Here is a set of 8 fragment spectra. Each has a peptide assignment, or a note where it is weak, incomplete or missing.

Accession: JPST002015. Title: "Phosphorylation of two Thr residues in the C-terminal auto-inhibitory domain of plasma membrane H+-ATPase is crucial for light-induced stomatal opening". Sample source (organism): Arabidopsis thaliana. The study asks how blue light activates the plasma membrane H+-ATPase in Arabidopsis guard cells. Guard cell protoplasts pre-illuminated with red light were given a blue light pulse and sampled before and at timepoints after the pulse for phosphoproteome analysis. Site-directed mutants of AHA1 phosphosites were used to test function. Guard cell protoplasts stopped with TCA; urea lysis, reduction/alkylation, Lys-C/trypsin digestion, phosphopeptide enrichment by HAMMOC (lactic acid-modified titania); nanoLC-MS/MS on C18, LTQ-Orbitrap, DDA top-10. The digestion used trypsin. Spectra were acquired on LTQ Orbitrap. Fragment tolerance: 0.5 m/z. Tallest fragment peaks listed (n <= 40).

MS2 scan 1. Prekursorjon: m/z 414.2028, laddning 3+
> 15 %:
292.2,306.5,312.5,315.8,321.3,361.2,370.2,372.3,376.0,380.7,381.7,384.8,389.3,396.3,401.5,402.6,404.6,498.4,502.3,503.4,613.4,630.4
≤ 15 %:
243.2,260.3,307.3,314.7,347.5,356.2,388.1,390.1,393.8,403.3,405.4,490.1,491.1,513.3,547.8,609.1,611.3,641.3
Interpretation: S[+79.9663]KSDLQNQLK, probability 0.85; else SKS[+79.9663]DLQNQLK, probability 0.10
Precursor mass error: +0.4 ppm
Assignments (top candidate):
260.3 y2
315.8 y5++
321.3 b6-H3PO4++
370.2 b6++
372.3 y6++
388.1 y3
502.3 y4
503.4 y4 isotope
513.3 b5-H3PO4
547.8 b9++
611.3 b5
630.4 y5
641.3 b6-H3PO4

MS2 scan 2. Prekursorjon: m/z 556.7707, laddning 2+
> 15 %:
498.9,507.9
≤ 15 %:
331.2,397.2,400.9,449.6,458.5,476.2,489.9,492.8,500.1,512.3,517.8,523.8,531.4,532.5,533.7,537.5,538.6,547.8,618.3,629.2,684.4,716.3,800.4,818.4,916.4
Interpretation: VPSLSSLS[+79.9663]SR, probability 0.45; else VPSLSSLSS[+79.9663]R, probability 0.40
Assignments (top candidate):
331.2 y3-H3PO4
507.9 precursor-H3PO4++
547.8 precursor-H2O++
618.3 y6-H3PO4
629.2 y5
684.4 b7
716.3 y6
818.4 y8-H3PO4
916.4 y8

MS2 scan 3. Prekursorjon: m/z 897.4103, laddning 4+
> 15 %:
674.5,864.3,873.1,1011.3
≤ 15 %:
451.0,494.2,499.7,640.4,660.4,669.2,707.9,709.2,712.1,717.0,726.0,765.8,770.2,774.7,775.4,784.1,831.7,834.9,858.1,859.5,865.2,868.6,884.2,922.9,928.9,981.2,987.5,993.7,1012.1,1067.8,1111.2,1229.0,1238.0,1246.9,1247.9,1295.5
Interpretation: S[+79.9663]TSSS[+79.9663]PPPPPPSSSLPQQEQEQDQQQLPLRR, probability 0.25; else STSS[+79.9663]S[+79.9663]PPPPPPSSSLPQQEQEQDQQQLPLRR, probability 0.15; else STS[+79.9663]SS[+79.9663]PPPPPPSSSLPQQEQEQDQQQLPLRR, probability 0.15; else ST[+79.9663]SSS[+79.9663]PPPPPPSSSLPQQEQEQDQQQLPLRR, probability 0.05
Assignments (top candidate):
674.5 y16+++
864.3 y22+++
873.1 precursor-H3PO4++++
993.7 y26+++
1011.3 y16++
1067.8 y17++
1111.2 y18++
1246.9 y21++

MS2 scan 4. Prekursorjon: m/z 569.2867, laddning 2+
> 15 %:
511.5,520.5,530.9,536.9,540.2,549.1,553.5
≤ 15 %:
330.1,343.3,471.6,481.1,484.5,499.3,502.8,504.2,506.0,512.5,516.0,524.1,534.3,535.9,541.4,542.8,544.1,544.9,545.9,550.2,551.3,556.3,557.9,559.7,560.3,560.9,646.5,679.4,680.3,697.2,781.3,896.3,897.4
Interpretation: KIDALSS[+79.9663]PAR, probability 0.75; else KIDALS[+79.9663]SPAR, probability 0.15
Assignments (top candidate):
343.3 y3
499.3 y5-H3PO4
520.5 precursor-H3PO4++
781.3 y7
896.3 y8

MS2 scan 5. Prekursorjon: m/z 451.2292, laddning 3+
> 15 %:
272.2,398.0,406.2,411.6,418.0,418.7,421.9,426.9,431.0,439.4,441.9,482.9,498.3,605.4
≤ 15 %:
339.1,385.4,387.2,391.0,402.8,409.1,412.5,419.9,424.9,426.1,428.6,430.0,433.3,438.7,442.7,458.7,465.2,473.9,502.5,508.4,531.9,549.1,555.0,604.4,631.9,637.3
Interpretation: AATITTRPTS[+79.9663]PR, probability 0.80; else AATITTRPT[+79.9663]SPR, probability 0.05
Assignments (top candidate):
272.2 y2
418.7 precursor-H3PO4+++
439.4 y3 or y7-NH3++
498.3 y8++
555.0 y9++
605.4 y10++
637.3 y5

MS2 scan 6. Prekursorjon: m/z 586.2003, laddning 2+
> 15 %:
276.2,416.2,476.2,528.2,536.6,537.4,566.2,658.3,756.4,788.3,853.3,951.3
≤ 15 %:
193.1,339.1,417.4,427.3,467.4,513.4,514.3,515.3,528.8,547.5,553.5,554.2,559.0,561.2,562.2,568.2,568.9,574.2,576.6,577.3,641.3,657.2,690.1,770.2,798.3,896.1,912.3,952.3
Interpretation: GYYS[+79.9663]DDDTR, probability 0.95; else GYYSDDDT[+79.9663]R, probability 0.05
Precursor mass error: -0.5 ppm
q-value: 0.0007
Assignments (top candidate):
193.1 a2
276.2 y2
427.3 y7-H3PO4++
476.2 y7++
537.4 precursor-H3PO4++
568.2 b5-H3PO4
577.3 precursor-H2O++
690.1 y6-H3PO4
770.2 y6-H2O
788.3 y6
798.3 b7-H3PO4
853.3 y7-H3PO4
896.1 b7
951.3 y7
952.3 y7 isotope

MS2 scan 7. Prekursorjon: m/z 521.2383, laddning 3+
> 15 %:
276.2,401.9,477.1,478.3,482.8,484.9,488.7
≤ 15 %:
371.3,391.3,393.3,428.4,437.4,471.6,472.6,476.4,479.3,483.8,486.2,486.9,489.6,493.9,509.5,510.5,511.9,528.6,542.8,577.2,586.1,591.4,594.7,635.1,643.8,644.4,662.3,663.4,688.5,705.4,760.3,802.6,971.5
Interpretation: IPHSSS[+79.9663]APNLSDTR, probability 0.50; else IPHS[+79.9663]SSAPNLSDTR, probability 0.25; else IPHSS[+79.9663]SAPNLSDTR, probability 0.20
Assignments (top candidate):
276.2 y2
391.3 y3
401.9 y7++
428.4 y8-H2O++
478.3 y4
479.3 y4 isotope
486.2 b9++
488.7 precursor-H3PO4+++
493.9 b10-H3PO4++
542.8 b10++
591.4 y5
594.7 b12-H3PO4++
643.8 b12++
662.3 b7-H3PO4
663.4 b7-H3PO4 isotope
705.4 y6
760.3 b7
971.5 b9

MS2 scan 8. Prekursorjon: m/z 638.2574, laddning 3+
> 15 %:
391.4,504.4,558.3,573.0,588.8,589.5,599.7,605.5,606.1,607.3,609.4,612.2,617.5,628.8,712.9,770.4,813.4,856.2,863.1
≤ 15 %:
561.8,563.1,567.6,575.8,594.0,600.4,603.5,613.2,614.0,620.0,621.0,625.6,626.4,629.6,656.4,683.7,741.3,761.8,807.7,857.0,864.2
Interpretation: SNDDDS[+79.9663]KSTIS[+79.9663]VLSER, probability 0.60; else SNDDDSKS[+79.9663]TIS[+79.9663]VLSER, probability 0.10; else SNDDDS[+79.9663]KS[+79.9663]TISVLSER, probability 0.10; else SNDDDS[+79.9663]KST[+79.9663]ISVLSER, probability 0.10
Assignments (top candidate):
391.4 y3
504.4 y4
600.4 y10++
603.5 y5
605.5 precursor-H3PO4+++
712.9 b13-H3PO4++
741.3 y12++
761.8 b13++
770.4 y6
807.7 y14-H3PO4++